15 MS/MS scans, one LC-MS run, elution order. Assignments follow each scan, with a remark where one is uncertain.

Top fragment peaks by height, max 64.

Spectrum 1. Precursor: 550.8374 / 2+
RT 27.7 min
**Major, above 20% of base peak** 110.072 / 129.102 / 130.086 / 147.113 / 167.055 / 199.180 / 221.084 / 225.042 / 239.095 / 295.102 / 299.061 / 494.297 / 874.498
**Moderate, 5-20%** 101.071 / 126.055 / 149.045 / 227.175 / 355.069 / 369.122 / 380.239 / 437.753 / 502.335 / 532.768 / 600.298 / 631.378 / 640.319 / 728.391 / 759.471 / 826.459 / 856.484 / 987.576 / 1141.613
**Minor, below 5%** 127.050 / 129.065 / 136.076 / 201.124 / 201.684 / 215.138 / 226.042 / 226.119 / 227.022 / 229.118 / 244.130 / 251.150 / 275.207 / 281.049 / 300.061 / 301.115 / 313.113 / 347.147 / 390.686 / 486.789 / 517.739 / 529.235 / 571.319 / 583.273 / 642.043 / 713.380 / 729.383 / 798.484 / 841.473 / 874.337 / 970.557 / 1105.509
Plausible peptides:
1. IIDKENLKK: 99%
Formula: C49H89N13O15
Monoisotopic mass: 1099.6601 Da
Error: +0.1 ppm
Source protein: EF-hand calcium-binding domain-containing protein 5 (EFCAB5, A4FU69)
Organism: Homo sapiens
Measured neutral mass: 1099.660 Da
Order taken from the database: none
What each peak is:
147.113 y1
275.207 y2
502.335 y4
631.378 y5
759.471 y6
380.239 y6^2
874.498 y7
437.753 y7^2
987.576 y8
494.297 y8^2
227.175 b2
713.380 b6
826.459 b7
129.102 y1-H2O
130.086 y1-NH3
856.484 y7-H2O
970.557 y8-NH3
199.180 a2

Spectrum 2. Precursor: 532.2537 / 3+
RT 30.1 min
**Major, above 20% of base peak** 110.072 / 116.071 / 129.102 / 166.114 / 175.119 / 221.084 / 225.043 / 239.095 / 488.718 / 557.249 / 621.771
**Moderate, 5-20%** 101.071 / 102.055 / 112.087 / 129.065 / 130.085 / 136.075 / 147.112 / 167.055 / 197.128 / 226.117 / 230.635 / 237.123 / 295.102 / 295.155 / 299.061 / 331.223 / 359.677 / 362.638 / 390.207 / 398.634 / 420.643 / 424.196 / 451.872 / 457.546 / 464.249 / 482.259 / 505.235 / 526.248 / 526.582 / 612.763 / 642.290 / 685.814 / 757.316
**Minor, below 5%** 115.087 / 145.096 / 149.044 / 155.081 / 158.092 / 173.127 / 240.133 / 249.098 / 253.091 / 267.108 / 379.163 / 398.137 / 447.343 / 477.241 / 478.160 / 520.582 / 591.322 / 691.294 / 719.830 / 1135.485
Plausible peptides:
1. [Gln->pyro-Glu]-QIKEHEEEEERR: 99%
Formula: C65H103N21O26
Monoisotopic mass: 1593.7383 Da
Error: +0.6 ppm
Source protein: Cilia- and flagella- associated protein 210 (CFAP210, Q0VFZ6)
Organism: Homo sapiens
Measured neutral mass: 1593.739 Da
Order taken from the database: Q1-I2
What each peak is:
175.119 y1
331.223 y2
166.114 y2^2
230.635 y3^2
295.155 y4^2
359.677 y5^2
424.196 y6^2
488.718 y7^2
557.249 y8^2
621.771 y9^2
685.814 y10^2
457.546 y10^3
482.259 b4
1135.485 b9
158.092 y1-NH3
612.763 y9-H2O^2
464.249 b4-H2O
197.128 a2
526.248 prec-H2O^3
526.582 prec-NH3^3
249.098 internal EH-H2O
267.108 internal EH
101.071 Imm-Q
102.055 Imm-E
110.072 Imm-H
112.087 Imm-R-NH3

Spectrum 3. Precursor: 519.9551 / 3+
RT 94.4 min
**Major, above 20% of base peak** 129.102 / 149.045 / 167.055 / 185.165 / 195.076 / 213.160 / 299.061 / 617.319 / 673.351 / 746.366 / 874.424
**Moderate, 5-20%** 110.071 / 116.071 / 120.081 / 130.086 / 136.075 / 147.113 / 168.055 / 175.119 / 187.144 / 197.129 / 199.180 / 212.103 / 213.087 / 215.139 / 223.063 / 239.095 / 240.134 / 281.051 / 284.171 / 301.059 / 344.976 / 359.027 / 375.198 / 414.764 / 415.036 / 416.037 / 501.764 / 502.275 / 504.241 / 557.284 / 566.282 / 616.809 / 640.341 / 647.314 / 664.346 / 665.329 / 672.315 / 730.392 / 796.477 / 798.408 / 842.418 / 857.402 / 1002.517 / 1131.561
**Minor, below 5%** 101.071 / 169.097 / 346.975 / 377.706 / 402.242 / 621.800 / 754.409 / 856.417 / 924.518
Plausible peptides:
1. VILTEKQELEAER: 99%
Formula: C67H116N18O24
Monoisotopic mass: 1556.8410 Da
Error: +1.6 ppm
Source protein: Dynein axonemal heavy chain 8 (DNAH8, Q96JB1)
Organism: Homo sapiens
Measured neutral mass: 1556.843 Da
Order taken from the database: V1-I2, A11-E12
What each peak is:
175.119 y1
375.198 y3
504.241 y4
617.319 y5
746.366 y6
874.424 y7
1002.517 y8
501.764 y8^2
1131.561 y9
566.282 y9^2
616.809 y10^2
673.351 y11^2
213.160 b2
856.417 y7-H2O
857.402 y7-NH3
557.284 y9-H2O^2
664.346 y11-H2O^2
185.165 a2
101.071 Imm-Q

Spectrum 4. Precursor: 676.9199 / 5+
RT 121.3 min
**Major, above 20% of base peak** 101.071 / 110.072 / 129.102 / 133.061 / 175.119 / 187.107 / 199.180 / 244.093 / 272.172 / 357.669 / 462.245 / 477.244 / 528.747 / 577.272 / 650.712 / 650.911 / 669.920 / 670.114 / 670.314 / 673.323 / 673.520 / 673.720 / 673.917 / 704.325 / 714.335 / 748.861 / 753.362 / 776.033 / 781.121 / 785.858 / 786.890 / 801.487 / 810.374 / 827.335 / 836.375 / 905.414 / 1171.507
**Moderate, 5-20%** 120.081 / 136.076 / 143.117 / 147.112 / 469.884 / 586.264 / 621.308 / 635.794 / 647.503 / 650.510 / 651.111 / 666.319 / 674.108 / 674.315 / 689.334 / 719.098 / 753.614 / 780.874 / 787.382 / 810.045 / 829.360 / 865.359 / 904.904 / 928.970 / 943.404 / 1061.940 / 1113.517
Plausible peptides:
1. DQQHTKSKGSFSIQHTYHVDINDHDWTR: 99%
Formula: C146H214N46O48
Monoisotopic mass: 3379.5719 Da
Error: -2.6 ppm
Source protein: Semenogelin-2 (SEMG2, Q02383)
Organism: Homo sapiens
Measured neutral mass: 3379.563 Da
Order taken from the database: D1-Q2, Q3-K8, G9-S12, I13-Q14, W26-T27
What each peak is:
175.119 y1
462.245 y3
577.272 y4
714.335 y5
357.669 y5^2
829.360 y6
943.404 y7
528.747 y8^2
1171.507 y9
586.264 y9^2
635.794 y10^2
704.325 y11^2
469.884 y11^3
785.858 y12^2
836.375 y13^2
904.904 y14^2
810.045 y20^3
244.093 b2
477.244 b8^2
666.319 b12^2
786.890 b14^2
673.323 prec-H2O^5
673.520 prec-NH3^5
101.071 Imm-Q
110.072 Imm-H
120.081 Imm-F
136.076 Imm-Y
673.720 prec-NH3^5 13C
673.917 prec-NH3^5 13C2
810.374 y20^3 13C

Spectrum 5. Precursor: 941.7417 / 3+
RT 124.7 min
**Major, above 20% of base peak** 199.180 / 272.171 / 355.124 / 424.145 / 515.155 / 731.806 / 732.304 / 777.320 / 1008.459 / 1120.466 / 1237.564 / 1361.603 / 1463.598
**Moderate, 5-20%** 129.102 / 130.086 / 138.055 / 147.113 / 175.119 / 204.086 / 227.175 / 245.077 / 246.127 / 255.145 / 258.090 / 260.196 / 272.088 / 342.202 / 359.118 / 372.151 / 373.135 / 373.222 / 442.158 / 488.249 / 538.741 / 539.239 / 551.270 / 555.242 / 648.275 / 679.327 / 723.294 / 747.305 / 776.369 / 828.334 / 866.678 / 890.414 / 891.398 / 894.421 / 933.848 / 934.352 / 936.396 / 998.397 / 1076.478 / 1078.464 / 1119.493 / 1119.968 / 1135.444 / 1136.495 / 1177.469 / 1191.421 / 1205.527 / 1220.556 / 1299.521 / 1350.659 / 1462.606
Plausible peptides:
1. LLN[Deamidated]ENPFKC[Carbamidomethyl]EDPC[Carbamidomethyl]EGENKC[Carbamidomethyl]SEPR: 70%
2. LLNEN[Deamidated]PFKC[Carbamidomethyl]EDPC[Carbamidomethyl]EGENKC[Carbamidomethyl]SEPR: 25%
Localization is not certain.
Source protein: A-kinase anchor protein 4 (AKAP4, Q5JQC9)
Organism: Homo sapiens
Measured neutral mass: 2822.203 Da
What each peak is (best match):
175.119 y1
272.171 y2
488.249 y4
648.275 y5
776.369 y6
890.414 y7
1076.478 y9
538.741 y9^2
1205.527 y10
1462.606 y12
731.806 y12^2
933.848 y15^2
1119.968 y18^2
227.175 b2
342.202 b3
1361.603 b11
255.145 y2-NH3
723.294 y12-NH3^2
199.180 a2
359.118 internal N[Deamidated]EN
373.222 internal PFK
777.320 internal PFKC[Carbamidomethyl]ED
539.239 y9^2 13C
732.304 y12^2 13C
934.352 y15^2 13C
1120.466 y18^2 13C
1463.598 y12 13C

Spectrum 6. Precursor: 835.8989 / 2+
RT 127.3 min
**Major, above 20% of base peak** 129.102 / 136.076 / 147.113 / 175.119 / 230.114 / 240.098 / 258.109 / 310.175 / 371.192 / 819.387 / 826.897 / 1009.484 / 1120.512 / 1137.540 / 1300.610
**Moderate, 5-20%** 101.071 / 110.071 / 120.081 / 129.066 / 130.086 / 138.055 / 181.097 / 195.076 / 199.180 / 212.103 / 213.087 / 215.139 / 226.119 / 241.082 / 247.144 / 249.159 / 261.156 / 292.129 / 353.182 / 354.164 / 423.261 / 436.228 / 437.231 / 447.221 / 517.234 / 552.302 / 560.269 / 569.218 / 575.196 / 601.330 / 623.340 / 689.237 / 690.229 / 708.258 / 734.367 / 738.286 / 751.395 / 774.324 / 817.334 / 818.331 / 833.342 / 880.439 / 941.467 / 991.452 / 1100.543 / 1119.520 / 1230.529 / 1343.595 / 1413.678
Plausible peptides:
1. QELYQEEQAEIYK: 99%
Formula: C74H111N17O27
Monoisotopic mass: 1669.7835 Da
Error: -0.2 ppm
Source protein: Meiosis-specific nuclear structural protein 1 (MNS1, Q8NEH6)
Organism: Homo sapiens
Measured neutral mass: 1669.783 Da
Order taken from the database: Q1-E2
What each peak is:
147.113 y1
310.175 y2
423.261 y3
552.302 y4
623.340 y5
751.395 y6
880.439 y7
1009.484 y8
1137.540 y9
1300.610 y10
1413.678 y11
258.109 b2
371.192 b3
129.102 y1-H2O
130.086 y1-NH3
734.367 y6-NH3
1119.520 y9-H2O
1120.512 y9-NH3
560.269 y9-H2O^2
240.098 b2-H2O
241.082 b2-NH3
353.182 b3-H2O
354.164 b3-NH3
517.234 b4-NH3
774.324 b6-NH3
1230.529 b10-H2O
1343.595 b11-H2O
101.071 a1
230.114 a2
826.897 prec-H2O^2
292.129 internal YQ
136.076 Imm-Y

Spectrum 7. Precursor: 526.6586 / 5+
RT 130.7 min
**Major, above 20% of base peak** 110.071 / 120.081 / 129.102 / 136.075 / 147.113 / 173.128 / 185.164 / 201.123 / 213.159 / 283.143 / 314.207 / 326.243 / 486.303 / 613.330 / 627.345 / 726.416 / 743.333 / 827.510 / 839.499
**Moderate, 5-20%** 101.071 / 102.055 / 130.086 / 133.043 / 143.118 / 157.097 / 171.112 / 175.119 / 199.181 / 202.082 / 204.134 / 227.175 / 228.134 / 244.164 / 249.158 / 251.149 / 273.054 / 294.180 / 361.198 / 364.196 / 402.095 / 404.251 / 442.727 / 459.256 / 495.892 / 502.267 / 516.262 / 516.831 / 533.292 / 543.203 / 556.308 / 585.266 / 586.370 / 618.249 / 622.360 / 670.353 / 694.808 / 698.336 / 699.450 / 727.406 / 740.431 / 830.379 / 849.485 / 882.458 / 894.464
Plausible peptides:
1. FYIHHPVHLPSDQDIC[Carbamidomethyl]HESLGK: 99%
Formula: C118H173N33O34S
Monoisotopic mass: 2628.2543 Da
Error: +0.9 ppm
Source protein: Centrosome-associated protein ALMS1 (ALMS1, Q8TCU4)
Organism: Homo sapiens
Measured neutral mass: 2628.257 Da
Order taken from the database: F1-H5, P6-V7, S11-I15, S19-L20
What each peak is:
147.113 y1
204.134 y2
404.251 y4
533.292 y5
670.353 y6
830.379 y7
694.808 y12^2
743.333 y13^2
495.892 y13^3
698.336 b5
894.464 b7
516.262 b8^2
129.102 y1-H2O
130.086 y1-NH3
585.266 y10-NH3^2
283.143 a2
543.203 internal PSDQD
101.071 Imm-Q
102.055 Imm-E
110.071 Imm-H
120.081 Imm-F
133.043 Imm-C(cam)
136.075 Imm-Y

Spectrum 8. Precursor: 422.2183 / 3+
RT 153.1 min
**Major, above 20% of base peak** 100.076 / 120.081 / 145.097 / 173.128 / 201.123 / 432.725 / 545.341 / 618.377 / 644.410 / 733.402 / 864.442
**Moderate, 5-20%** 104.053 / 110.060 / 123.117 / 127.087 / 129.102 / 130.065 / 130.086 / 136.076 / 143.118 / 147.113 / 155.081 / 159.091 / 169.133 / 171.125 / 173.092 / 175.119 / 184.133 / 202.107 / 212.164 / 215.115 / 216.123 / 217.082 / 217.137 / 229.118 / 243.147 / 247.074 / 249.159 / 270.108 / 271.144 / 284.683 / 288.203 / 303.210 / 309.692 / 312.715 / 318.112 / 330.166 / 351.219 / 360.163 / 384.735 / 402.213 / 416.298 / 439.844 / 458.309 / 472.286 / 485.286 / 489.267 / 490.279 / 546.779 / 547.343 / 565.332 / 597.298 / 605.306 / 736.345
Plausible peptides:
1. ATDIMDAMLRK: 99%
Formula: C52H93N15O17S2
Monoisotopic mass: 1263.6315 Da
Error: +1.2 ppm
Source protein: A-kinase anchor protein 3 (AKAP3, O75969)
Organism: Homo sapiens
Measured neutral mass: 1263.633 Da
Order taken from the database: none
What each peak is:
147.113 y1
303.210 y2
416.298 y3
547.343 y4
618.377 y5
309.692 y5^2
733.402 y6
864.442 y7
432.725 y7^2
489.267 y8^2
546.779 y9^2
597.298 y10^2
173.092 b2
129.102 y1-H2O
130.086 y1-NH3
155.081 b2-H2O
270.108 b3-H2O
145.097 a2
318.112 internal MDA
330.166 internal TDI
104.053 Imm-M

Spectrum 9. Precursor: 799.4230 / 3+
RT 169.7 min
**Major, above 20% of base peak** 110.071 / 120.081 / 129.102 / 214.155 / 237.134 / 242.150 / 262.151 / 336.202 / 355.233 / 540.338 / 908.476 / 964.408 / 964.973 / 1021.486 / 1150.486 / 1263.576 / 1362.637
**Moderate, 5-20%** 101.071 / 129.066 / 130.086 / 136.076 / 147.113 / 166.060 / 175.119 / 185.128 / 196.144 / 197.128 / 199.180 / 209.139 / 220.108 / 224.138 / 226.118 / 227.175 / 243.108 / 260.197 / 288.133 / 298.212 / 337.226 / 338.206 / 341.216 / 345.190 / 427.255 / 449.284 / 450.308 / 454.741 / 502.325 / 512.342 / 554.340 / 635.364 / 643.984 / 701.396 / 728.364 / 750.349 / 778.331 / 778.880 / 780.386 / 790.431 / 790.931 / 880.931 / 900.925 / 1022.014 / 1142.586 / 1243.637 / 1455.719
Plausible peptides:
1. QILLPAGFTPDTPHPPC[Carbamidomethyl]PPGRK: 99%
Formula: C109H170N30O29S
Monoisotopic mass: 2395.2471 Da
Error: +0.0 ppm
Source protein: Ciliary microtubule inner protein 2A (CIMIP2A, Q6J272)
Organism: Homo sapiens
Measured neutral mass: 2395.247 Da
Order taken from the database: Q1-I2, P5-A6, G7-F8, P10-D11, P13-H14, P15-C17, P18-R21
What each peak is:
147.113 y1
554.340 y5
908.476 y8
454.741 y8^2
1142.586 y10
1243.637 y11
1455.719 y13
728.364 y13^2
778.880 y14^2
880.931 y16^2
964.973 y18^2
242.150 b2
355.233 b3
129.102 y1-H2O
130.086 y1-NH3
224.138 b2-H2O
337.226 b3-H2O
338.206 b3-NH3
450.308 b4-H2O
101.071 a1
214.155 a2
226.118 internal PAG
110.071 Imm-H
120.081 Imm-F

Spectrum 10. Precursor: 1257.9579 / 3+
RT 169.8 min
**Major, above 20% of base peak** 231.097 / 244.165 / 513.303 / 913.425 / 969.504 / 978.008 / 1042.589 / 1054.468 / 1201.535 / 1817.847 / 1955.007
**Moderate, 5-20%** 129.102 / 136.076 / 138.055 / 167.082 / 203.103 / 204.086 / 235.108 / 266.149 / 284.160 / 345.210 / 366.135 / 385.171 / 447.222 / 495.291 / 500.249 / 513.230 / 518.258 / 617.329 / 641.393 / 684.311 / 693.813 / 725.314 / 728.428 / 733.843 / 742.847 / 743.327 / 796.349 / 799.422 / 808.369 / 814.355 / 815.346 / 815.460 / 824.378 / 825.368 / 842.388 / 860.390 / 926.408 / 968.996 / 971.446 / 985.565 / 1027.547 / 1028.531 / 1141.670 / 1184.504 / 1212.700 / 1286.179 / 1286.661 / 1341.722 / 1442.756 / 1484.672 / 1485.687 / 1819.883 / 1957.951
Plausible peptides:
1. TEYSDKTTQFPSVYAVPGTEQTEAVGGLSSKPATPK: 99%
Formula: C166H259N41O59
Monoisotopic mass: 3770.8527 Da
Error: -0.2 ppm
Source protein: Calcium-binding tyrosine phosphorylation-regulated protein (CABYR, O75952)
Organism: Homo sapiens
Measured neutral mass: 3770.852 Da
Order taken from the database: T1-E2, Y3-T7, P11-V13, P17-T22, G27-L28, P32-A33, P35-K36
What each peak is:
244.165 y2
345.210 y3
513.303 y5
641.393 y6
728.428 y7
815.460 y8
985.565 y10
1042.589 y11
1141.670 y12
1212.700 y13
1341.722 y14
1955.007 y20
978.008 y20^2
1027.547 y21^2
1286.179 y26^2
231.097 b2
825.368 b7
926.408 b8
1054.468 b9
1201.535 b10
1484.672 b13
742.847 b13^2
824.378 b14^2
1817.847 b16
129.102 y1-H2O
495.291 y5-H2O
968.996 y20-H2O^2
969.504 y20-NH3^2
1184.504 b10-NH3
684.311 b12-H2O^2
733.843 b13-H2O^2
203.103 a2
235.108 internal YA
266.149 internal PSV-H2O
284.160 internal PSV
385.171 internal PGTE
447.222 internal PSVY
513.230 internal PGTEQ
518.258 internal PSVYA
617.329 internal PSVYAV
136.076 Imm-Y
1485.687 b13 13C

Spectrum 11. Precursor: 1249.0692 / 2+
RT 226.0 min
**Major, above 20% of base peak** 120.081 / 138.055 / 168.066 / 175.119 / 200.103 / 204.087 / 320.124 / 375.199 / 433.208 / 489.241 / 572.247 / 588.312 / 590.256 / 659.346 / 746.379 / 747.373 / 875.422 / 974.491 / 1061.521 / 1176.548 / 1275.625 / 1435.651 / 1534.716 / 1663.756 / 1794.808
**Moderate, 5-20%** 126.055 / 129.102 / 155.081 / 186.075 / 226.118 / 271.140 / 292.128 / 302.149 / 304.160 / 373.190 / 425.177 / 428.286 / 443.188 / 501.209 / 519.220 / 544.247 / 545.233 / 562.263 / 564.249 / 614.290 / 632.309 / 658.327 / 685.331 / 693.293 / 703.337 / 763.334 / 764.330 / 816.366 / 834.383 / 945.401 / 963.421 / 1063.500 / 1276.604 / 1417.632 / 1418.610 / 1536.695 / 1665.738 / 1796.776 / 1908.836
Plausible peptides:
1. AGAAN[Deamidated]GFLMEVC[Carbamidomethyl]VDSVESAVNAER: 99%
Formula: C103H165N29O39S2
Monoisotopic mass: 2496.1261 Da
Error: -0.9 ppm
Source protein: Copper homeostasis protein cutC homolog (CUTC, Q9NTM9)
Organism: Homo sapiens
Measured neutral mass: 2496.124 Da
Order taken from the database: A1-A3, N5-G6
What each peak is:
175.119 y1
304.160 y2
375.199 y3
489.241 y4
588.312 y5
659.346 y6
746.379 y7
875.422 y8
974.491 y9
1061.521 y10
1176.548 y11
1275.625 y12
1435.651 y13
1534.716 y14
1663.756 y15
1794.808 y16
200.103 b3
271.140 b4
443.188 b6
590.256 b7
703.337 b8
834.383 b9
963.421 b10
1417.632 y13-H2O
425.177 b6-H2O
572.247 b7-H2O
685.331 b8-H2O
816.366 b9-H2O
1418.610 b14-H2O
562.263 a7
320.124 internal N[Deamidated]GF
433.208 internal N[Deamidated]GFL
120.081 Imm-F

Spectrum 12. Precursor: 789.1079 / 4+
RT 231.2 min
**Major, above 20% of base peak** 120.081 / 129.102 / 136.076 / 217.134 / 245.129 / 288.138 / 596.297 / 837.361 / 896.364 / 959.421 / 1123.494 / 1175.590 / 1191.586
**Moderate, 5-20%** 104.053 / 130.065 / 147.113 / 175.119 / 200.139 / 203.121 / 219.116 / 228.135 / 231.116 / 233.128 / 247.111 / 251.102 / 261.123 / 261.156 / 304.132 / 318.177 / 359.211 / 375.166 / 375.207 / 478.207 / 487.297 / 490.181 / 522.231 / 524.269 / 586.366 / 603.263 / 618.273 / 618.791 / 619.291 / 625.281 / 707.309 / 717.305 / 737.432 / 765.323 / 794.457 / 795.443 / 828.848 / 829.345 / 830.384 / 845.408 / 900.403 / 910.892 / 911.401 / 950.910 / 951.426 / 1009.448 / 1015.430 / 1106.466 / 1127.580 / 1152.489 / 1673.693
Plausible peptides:
1. DYKPTC[Carbamidomethyl]MLNIPFPYNFHDFQFC[Carbamidomethyl]GNK: 99%
Formula: C145H201N35O39S3
Monoisotopic mass: 3152.3983 Da
Error: +1.3 ppm
Source protein: Disintegrin and metalloproteinase domain-containing protein 7 (ADAM7, Q9H2U9)
Organism: Homo sapiens
Measured neutral mass: 3152.402 Da
Order taken from the database: D1-C6, P13-Y14, N15-F16, F19-Q20
What each peak is:
147.113 y1
261.156 y2
318.177 y3
478.207 y4
625.281 y5
900.403 y7
1015.430 y8
1152.489 y9
707.309 y11^2
837.361 y13^2
910.892 y14^2
959.421 y15^2
765.323 b6
896.364 b7
1009.448 b8
1123.494 b9
618.791 b10^2
129.102 y1-H2O
828.848 y13-NH3^2
950.910 y15-NH3^2
1106.466 b9-NH3
251.102 a2
200.139 internal LN-CO
217.134 internal PF-CO
228.135 internal LN
233.128 internal PY-CO
245.129 internal PF
261.123 internal PY
375.166 internal PYN
490.181 internal PTC[Carbamidomethyl]M
522.231 internal FPYN
603.263 internal PTC[Carbamidomethyl]ML
619.291 internal PFPYN
717.305 internal PTC[Carbamidomethyl]MLN
104.053 Imm-M
120.081 Imm-F
136.076 Imm-Y
829.345 y13-NH3^2 13C
911.401 y14^2 13C

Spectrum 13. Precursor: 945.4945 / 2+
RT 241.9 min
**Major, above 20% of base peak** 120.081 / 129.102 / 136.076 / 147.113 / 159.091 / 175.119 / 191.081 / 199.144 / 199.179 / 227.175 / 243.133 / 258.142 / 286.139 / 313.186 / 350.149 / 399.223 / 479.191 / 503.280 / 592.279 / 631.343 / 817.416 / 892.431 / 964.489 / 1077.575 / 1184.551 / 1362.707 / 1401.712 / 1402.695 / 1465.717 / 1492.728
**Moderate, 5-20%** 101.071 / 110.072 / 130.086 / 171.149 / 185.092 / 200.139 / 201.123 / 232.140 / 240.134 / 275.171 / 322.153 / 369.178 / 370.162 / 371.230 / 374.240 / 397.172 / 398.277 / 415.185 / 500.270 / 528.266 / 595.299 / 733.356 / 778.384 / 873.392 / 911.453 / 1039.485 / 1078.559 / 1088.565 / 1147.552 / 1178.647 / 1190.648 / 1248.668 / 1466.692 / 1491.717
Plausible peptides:
1. GDLLEN[Deamidated]GLLFWQEVQK: 50%
2. GDLLENGLLFWQEVQK picked at isotope +1: 40%
A deamidated peptide is hard to tell from a heavier isotope of the unmodified one.
Source protein: Regulator of G-protein signaling 22 (RGS22, Q8NE09)
Organism: Homo sapiens
Measured neutral mass: 1888.974 Da
What each peak is (best match):
147.113 y1
275.171 y2
374.240 y3
503.280 y4
631.343 y5
817.416 y6
964.489 y7
1077.575 y8
1190.648 y9
1362.707 y11
286.139 b3
399.223 b4
528.266 b5
129.102 y1-H2O
130.086 y1-NH3
258.142 a3
371.230 a4
500.270 a5
415.185 internal LEN[Deamidated]G
101.071 Imm-Q
120.081 Imm-F
159.091 Imm-W

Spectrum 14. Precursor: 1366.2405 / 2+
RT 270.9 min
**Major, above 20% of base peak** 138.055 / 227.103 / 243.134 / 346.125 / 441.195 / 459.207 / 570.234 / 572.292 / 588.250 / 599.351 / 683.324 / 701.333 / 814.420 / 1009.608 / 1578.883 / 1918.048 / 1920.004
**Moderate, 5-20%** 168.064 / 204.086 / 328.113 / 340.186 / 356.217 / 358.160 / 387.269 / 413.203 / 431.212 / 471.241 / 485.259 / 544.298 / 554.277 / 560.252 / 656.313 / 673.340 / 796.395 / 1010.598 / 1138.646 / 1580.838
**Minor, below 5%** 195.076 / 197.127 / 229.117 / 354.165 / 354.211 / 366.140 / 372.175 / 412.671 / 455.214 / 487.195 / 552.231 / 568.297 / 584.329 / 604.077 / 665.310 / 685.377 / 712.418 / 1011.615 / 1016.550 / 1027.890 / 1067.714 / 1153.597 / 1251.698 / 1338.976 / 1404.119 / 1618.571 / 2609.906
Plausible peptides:
1. ETDIEIIPEIPETLEPLSLPDVLR: 90%
Formula: C123H203N27O42
Monoisotopic mass: 2730.4579 Da
Error: +3.1 ppm
Source protein: Dynein regulatory complex protein 9 (IQCG, Q9H095)
Organism: Homo sapiens
Measured neutral mass: 2730.466 Da
Order taken from the database: E1-D3, P8-I10, P11-L14, P16-L19, P20-D21, V22-R24
What each peak is:
387.269 y3
599.351 y5
1009.608 y9
1138.646 y10
1578.883 y14
1918.048 y17
346.125 b3
459.207 b4
588.250 b5
701.333 b6
814.420 b7
1153.597 b10
328.113 b3-H2O
441.195 b4-H2O
570.234 b5-H2O
683.324 b6-H2O
431.212 a4
560.252 a5
673.340 a6
227.103 internal PE
229.117 internal DI
243.134 internal IE
340.186 internal IPE
356.217 internal IEI
358.160 internal DIE
413.203 internal SLPD
471.241 internal DIEI

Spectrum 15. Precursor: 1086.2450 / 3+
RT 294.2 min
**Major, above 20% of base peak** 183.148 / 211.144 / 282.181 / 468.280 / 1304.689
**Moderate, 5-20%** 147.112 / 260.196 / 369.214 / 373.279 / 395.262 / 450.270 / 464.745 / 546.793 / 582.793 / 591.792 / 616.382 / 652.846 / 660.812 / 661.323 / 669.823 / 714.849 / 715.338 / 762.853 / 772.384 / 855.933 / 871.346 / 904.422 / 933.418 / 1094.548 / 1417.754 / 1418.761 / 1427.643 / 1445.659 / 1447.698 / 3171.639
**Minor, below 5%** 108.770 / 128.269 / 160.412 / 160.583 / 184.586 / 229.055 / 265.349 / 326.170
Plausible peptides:
1. TPLGVPMSGTGTTSSAPLALLPLDSFEGWLLK: 90%
Formula: C149H238N34O45S
Monoisotopic mass: 3255.7101 Da
Error: +0.9 ppm
Source protein: Oxysterol-binding protein 2 (OSBP2, Q969R2)
Organism: Homo sapiens
Measured neutral mass: 3255.713 Da
Order taken from the database: T1-G4, P6-L21, P22-L23, D24-E27, G28-W29
What each peak is:
147.112 y1
260.196 y2
373.279 y3
616.382 y5
1094.548 y9
1304.689 y11
652.846 y11^2
369.214 b4
468.280 b5
450.270 b5-H2O
183.148 internal PL-CO
211.144 internal PL
282.181 internal APL
326.170 internal PLD
395.262 internal PLAL

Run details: The specimen is from Homo sapiens. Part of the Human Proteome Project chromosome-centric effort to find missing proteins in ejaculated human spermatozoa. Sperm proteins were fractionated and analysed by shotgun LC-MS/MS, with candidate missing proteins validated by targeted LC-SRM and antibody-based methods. Conditions of this sample: material: ejaculated spermatozoa. Digestion protease: trypsin. Tandem mass spectra were obtained by HCD.